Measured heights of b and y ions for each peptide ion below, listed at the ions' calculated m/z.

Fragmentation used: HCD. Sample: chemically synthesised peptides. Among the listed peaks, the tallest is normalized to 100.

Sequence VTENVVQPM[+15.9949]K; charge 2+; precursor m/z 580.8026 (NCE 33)
(147.113 4.9) "y1";
(201.123 21.0) "b2";
(294.148 5.1) "y2";
(330.166 1.8) "b3";
(391.201 100.0) "y3";
(444.209 18.1) "b4";
(480.745 0.6) "y8++";
(519.260 12.0) "y4";
(531.268 1.8) "y9++";
(543.277 12.3) "b5";
(618.328 34.3) "y5";
(642.346 2.1) "b6";
(717.396 11.7) "y6";
(770.404 1.5) "b7";
(831.439 20.9) "y7";
(960.482 20.4) "y8";
(1061.530 8.4) "y9"

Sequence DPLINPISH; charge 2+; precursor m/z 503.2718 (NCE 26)
(156.077 13.6) "y1";
(213.087 30.6) "b2";
(227.126 0.1) "y4++";
(243.109 26.0) "y2";
(284.148 0.8) "y5++";
(326.171 100.0) "b3";
(340.690 0.7) "y6++";
(356.193 2.7) "y3";
(397.232 4.2) "y7++";
(439.255 27.1) "b4";
(445.758 33.7) "y8++";
(453.246 47.9) "y4";
(553.298 11.5) "b5";
(567.289 82.4) "y5";
(650.351 0.8) "b6";
(680.373 42.8) "y6";
(763.435 0.9) "b7";
(793.457 17.5) "y7";
(850.467 1.1) "b8";
(890.509 0.3) "y8"

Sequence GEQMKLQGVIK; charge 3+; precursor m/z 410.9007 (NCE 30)
(147.113 100.0) "y1";
(187.071 90.0) "b2";
(260.197 71.3) "y2";
(315.130 18.0) "b3";
(329.218 1.8) "y6++";
(359.265 6.5) "y3";
(393.266 43.7) "y7++";
(416.287 72.1) "y4";
(446.170 2.0) "b4";
(458.786 35.5) "y8++";
(522.815 7.3) "y9++";
(544.345 40.8) "y5";
(657.429 88.7) "y6";
(785.524 51.0) "y7";
(916.565 6.2) "y8"

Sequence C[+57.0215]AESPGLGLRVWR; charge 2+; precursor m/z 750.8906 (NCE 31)
(175.119 80.1) "y1";
(232.075 30.9) "b2";
(361.118 36.9) "b3";
(361.198 10.7) "y2";
(448.150 20.7) "b4";
(460.267 13.2) "y3";
(527.319 26.8) "y9++";
(570.835 100.0) "y10++";
(670.875 13.2) "y12++";
(1053.632 19.7) "y9";
(1326.662 14.0) "b12"

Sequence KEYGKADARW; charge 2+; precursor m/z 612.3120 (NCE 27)
(258.145 8.2) "b2";
(421.208 12.0) "b3";
(432.235 100.0) "y3";
(478.230 3.2) "b4";
(483.743 27.1) "y8++";
(510.267 17.4) "b9++";
(547.262 10.0) "y4";
(548.265 37.8) "y9++";
(606.325 12.6) "b5";
(618.299 21.7) "y5";
(746.394 5.6) "y6";
(792.389 68.8) "b7";
(803.416 24.6) "y7";
(966.479 59.6) "y8";
(1095.522 22.9) "y9"

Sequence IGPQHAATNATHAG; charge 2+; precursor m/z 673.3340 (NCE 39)
(284.135 100.0) "y3";
(385.183 16.4) "y4";
(456.220 14.3) "y5";
(475.726 10.5) "y10++";
(533.283 17.5) "b5";
(604.320 20.4) "b6";
(675.357 12.6) "b7";
(742.348 26.4) "y8";
(813.385 24.1) "y9";
(950.444 27.2) "y10";
(961.485 18.7) "b10";
(1062.533 27.8) "b11"

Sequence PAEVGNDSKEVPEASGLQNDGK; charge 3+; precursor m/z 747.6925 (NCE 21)
(169.097 11.6) "b2";
(204.134 15.3) "y2";
(298.140 16.1) "b3";
(397.208 12.6) "b4";
(514.238 5.6) "b10++";
(558.270 100.0) "y11++";
(563.772 72.7) "b11++";
(676.820 6.8) "b13++";
(683.299 8.8) "b7";
(712.339 20.1) "b14++";
(731.368 9.6) "y7";
(755.855 13.2) "b15++";
(818.400 15.6) "y8";
(889.437 13.5) "y9";
(922.935 30.2) "y18++";
(972.469 13.8) "y19++";
(1019.472 13.3) "b20++";
(1027.469 7.1) "b10";
(1036.990 18.0) "y20++";
(1115.533 55.1) "y11";
(1126.537 36.6) "b11"

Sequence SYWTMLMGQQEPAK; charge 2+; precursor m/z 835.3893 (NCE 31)
(147.113 11.8) "y1";
(218.150 5.1) "y2";
(251.103 26.6) "b2";
(315.203 67.6) "y3";
(437.182 18.2) "b3";
(444.245 12.2) "y4";
(538.230 22.4) "b4";
(572.304 9.3) "y5";
(669.270 6.9) "b5";
(700.362 10.4) "y6";
(757.384 100.0) "y7";
(782.354 13.9) "b6";
(888.424 83.8) "y8";
(1001.508 72.1) "y9";
(1132.549 48.8) "y10";
(1233.597 48.2) "y11";
(1419.676 8.1) "y12"

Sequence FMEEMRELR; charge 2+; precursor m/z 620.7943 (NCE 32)
(175.119 52.5) "y1";
(279.116 21.1) "b2";
(288.203 100.0) "y2";
(352.697 32.1) "y5++";
(408.159 9.2) "b3";
(417.219 21.4) "y6++";
(481.740 7.2) "y7++";
(537.201 3.7) "b4";
(547.260 10.4) "y8++";
(704.387 2.4) "y5";
(824.343 12.7) "b6";
(833.430 3.1) "y6";
(953.386 54.2) "b7";
(962.472 6.9) "y7";
(1066.470 16.7) "b8";
(1093.513 2.7) "y8"

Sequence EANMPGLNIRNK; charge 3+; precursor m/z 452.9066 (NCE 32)
(131.081 0.7) "y2++";
(147.113 4.0) "y1";
(201.087 2.7) "b2";
(261.156 1.6) "y2";
(265.674 0.4) "y4++";
(315.130 3.7) "b3";
(322.696 2.0) "y5++";
(379.238 3.1) "y6++";
(407.748 14.4) "y7++";
(417.257 4.8) "y3";
(456.275 100.0) "y8++";
(521.795 5.1) "y9++";
(530.341 5.9) "y4";
(578.816 1.3) "y10++";
(614.335 1.2) "y11++";
(644.384 17.4) "y5";
(757.468 6.7) "y6";
(814.489 25.3) "y7";
(911.542 14.9) "y8";
(1042.583 0.2) "y9"